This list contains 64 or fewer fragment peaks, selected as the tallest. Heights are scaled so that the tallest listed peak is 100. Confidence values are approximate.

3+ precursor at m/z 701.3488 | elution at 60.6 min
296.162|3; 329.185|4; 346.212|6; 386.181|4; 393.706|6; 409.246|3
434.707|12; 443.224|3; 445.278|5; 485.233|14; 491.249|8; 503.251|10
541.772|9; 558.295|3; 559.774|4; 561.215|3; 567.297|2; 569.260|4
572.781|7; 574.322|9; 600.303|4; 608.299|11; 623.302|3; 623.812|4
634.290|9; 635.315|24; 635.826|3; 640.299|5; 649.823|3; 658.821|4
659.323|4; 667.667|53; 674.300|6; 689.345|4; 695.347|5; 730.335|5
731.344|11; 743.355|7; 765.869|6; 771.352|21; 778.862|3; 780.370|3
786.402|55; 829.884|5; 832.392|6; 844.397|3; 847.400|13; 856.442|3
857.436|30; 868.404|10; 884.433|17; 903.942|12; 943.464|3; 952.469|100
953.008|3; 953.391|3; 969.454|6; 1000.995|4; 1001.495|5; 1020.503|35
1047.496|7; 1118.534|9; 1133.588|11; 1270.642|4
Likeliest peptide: TPPLYEMHIYAPDEVQAK (99%)
Modifications: none
Bond coverage: 14 of 17
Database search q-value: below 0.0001
Observed mass: 2101.025 Da
Order not fixed by the main ion series: E6-M7, Q16-K18
Peaks accounted for:
296.162|3 b3+; 329.185|4 y3-NH3+; 346.212|6 y3+; 386.181|4 none; 393.706|6 y7++; 409.246|3 b4+
434.707|12 none; 443.224|3 none; 445.278|5 y4+; 485.233|14 b8++; 491.249|8 none; 503.251|10 internal PLYE
541.772|9 b9++; 558.295|3 y10-H2O++; 559.774|4 none; 561.215|3 internal YEMH; 567.297|2 y10++; 569.260|4 internal PDEVQ
572.781|7 none; 574.322|9 y5+; 600.303|4 internal PPLYE; 608.299|11 none; 623.302|3 b10++; 623.812|4 none
634.290|9 internal PLYEM; 635.315|24 y16+++; 635.826|3 y11++; 640.299|5 internal PDEVQA; 649.823|3 b11-H2O++; 658.821|4 b11++
659.323|4 b11++ iso1; 667.667|53 y17+++; 674.300|6 none; 689.345|4 y6+; 695.347|5 precursor-H2O+++; 730.335|5 none
731.344|11 internal PPLYEM; 743.355|7 none; 765.869|6 y13++; 771.352|21 internal PLYEMH; 778.862|3 none; 780.370|3 none
786.402|55 y7+; 829.884|5 none; 832.392|6 b7+; 844.397|3 none; 847.400|13 y14++; 856.442|3 none
857.436|30 y8+; 868.404|10 none; 884.433|17 none; 903.942|12 y15++; 943.464|3 y16-H2O++; 952.469|100 y16++
953.008|3 none; 953.391|3 none; 969.454|6 b8+; 1000.995|4 y17++; 1001.495|5 y17++ iso1; 1020.503|35 y9+
1047.496|7 none; 1118.534|9 none; 1133.588|11 y10+; 1270.642|4 y11+

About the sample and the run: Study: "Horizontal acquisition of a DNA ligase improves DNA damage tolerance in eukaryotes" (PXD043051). Origin (species): Adineta vaga. The protein sample was treated with trypsin for digestion. Instrument of acquisition: timsTOF Pro.